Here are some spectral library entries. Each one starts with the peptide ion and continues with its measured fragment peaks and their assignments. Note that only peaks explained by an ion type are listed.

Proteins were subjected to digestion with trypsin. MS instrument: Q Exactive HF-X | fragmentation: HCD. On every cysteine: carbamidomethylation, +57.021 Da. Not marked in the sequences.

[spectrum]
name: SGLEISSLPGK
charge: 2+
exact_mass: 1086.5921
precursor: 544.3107
[117.068,23] a2+
[129.104,55] y1-H2O+
[130.088,25] y1-NH3+
[143.120,52] GL-CO internal
[145.063,63] b2+
[147.115,66] y1+
[171.115,35] GL internal
[186.127,23] y2-H2O+
[204.137,111] y2+
[215.142,94] LE-CO internal
[230.153,33] a3+
[240.137,32] b3-H2O+
[243.137,149] LE internal
[258.149,240] b3+
[283.179,63] y3-H2O+
[300.161,36] GLE internal
[301.191,1000] y3+
[359.198,55] a4+
[369.181,45] b4-H2O+
[387.192,197] b4+
[414.277,62] y4+
[472.280,31] y9++
[500.277,24] b5+
[501.310,69] y5+
[588.344,341] y6+
[812.459,56] y8-H2O+
[830.473,212] y8+
P(correct): 99%

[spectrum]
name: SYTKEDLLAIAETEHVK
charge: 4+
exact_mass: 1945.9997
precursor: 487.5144
[102.057,239] E immonium
[110.073,254] H immonium
[129.104,449] y1-H2O+
[130.088,184] y1-NH3+
[136.078,222] Y immonium
[147.115,539] y1+
[223.111,1000] a2+
[246.184,178] y2+
[251.107,126] b2+
[358.165,620] EDL internal
[368.161,106] TEH internal
[383.245,152] y3+
[407.214,228] y7++
[463.758,137] y8++
[474.228,88] TKED internal
[499.276,118] y9++
[613.339,362] y5+
[724.325,261] b6+
[742.383,344] y6+
[813.421,898] y7+
[837.411,325] b7+
[926.509,111] y8+
P(correct): 99%

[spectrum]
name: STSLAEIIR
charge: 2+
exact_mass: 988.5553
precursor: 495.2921
[157.136,84] LA-CO internal
[161.094,430] a2+
[171.079,214] b2-H2O+
[173.131,241] SL-CO internal
[175.121,166] y1+
[183.116,21] SL-H2O internal
[185.131,39] LA internal
[189.090,367] b2+
[201.090,27] AE internal
[201.126,112] SL internal
[254.153,43] SLA-H2O internal
[258.112,394] b3-H2O+
[271.182,34] y2-NH3+
[272.165,26] SLA internal
[276.123,59] b3+
[288.208,69] y2+
[301.191,13] y5++
[314.175,36] LAE internal
[371.199,58] b4-H2O+
[384.266,13] y3-NH3+
[392.245,82] y7-H2O++
[401.207,21] SLAE internal
[401.293,173] y3+
[427.263,12] LAEI internal
[486.288,76] parent-H2O++
[512.328,11] y4-H2O+
[530.337,356] y4+
[601.375,977] y5+
[714.460,342] y6+
[783.490,38] y7-H2O+
[801.494,1000] y7+
P(correct): 99%

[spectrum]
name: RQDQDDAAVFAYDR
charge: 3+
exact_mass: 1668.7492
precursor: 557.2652
[120.083,498] F immonium
[136.077,166] Y immonium
[175.122,360] y1+
[415.181,98] b7++
[453.215,374] y3+
[524.254,581] y4+
[671.323,1000] y5+
[758.319,350] b6+
[770.393,267] y6+
[829.354,358] b7+
[841.432,112] y7+
[872.398,146] a8+
[900.392,745] b8+
[999.454,115] b9+
P(correct): 99%

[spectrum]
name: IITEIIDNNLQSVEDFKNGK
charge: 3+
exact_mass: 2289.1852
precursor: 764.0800
[101.073,48] Q immonium
[129.104,73] y1-H2O+
[130.088,59] y1-NH3+
[147.115,122] y1+
[199.183,1000] a2+
[203.106,91] TE-CO internal
[204.137,62] y2+
[215.142,67] IT internal
[227.179,432] b2+
[229.122,53] ID internal
[231.101,334] TE internal
[310.216,48] b3-H2O+
[318.182,139] y3+
[328.228,76] b3+
[344.127,45] DNN internal
[344.186,242] ITE internal
[439.261,75] b4-H2O+
[457.210,51] IDNN internal
[457.273,145] b4+
[593.349,120] y5+
[708.378,84] y6+
[746.884,72] y13++
[795.393,68] y14-H2O++
[804.398,127] y14++
[837.422,112] y7+
[860.941,206] y15++
[917.484,104] y16++
[936.490,62] y8+
[982.008,48] y17++
[1023.527,210] y9+
[1032.537,222] y18++
[1134.565,83] y10-NH3+
[1151.584,108] y10+
[1264.672,51] y11+
P(correct): 99%